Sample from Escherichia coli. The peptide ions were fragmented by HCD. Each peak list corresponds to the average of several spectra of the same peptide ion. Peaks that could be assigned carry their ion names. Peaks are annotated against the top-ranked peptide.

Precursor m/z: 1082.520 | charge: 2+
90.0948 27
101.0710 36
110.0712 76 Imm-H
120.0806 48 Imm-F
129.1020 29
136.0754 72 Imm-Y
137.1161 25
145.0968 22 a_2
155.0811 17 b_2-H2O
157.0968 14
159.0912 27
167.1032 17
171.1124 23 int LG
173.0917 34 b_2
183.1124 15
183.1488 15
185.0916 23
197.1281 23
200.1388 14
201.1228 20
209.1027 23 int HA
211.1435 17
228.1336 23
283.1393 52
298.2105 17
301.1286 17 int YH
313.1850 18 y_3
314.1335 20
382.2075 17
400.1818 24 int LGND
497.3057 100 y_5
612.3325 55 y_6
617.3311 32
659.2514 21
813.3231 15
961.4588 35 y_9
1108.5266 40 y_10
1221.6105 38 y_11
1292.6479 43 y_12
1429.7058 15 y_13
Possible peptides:
- TALGNDYHALFSFDDALAGR(+10), probability 90%
Mods: a heavy SILAC label on R20
Intensity explained: 58%
Backbone bonds with an ion: 9 of 19
Stretches of unproven order: T1-A2, L3-Y7, S12-D14, A16-L17, A18-R20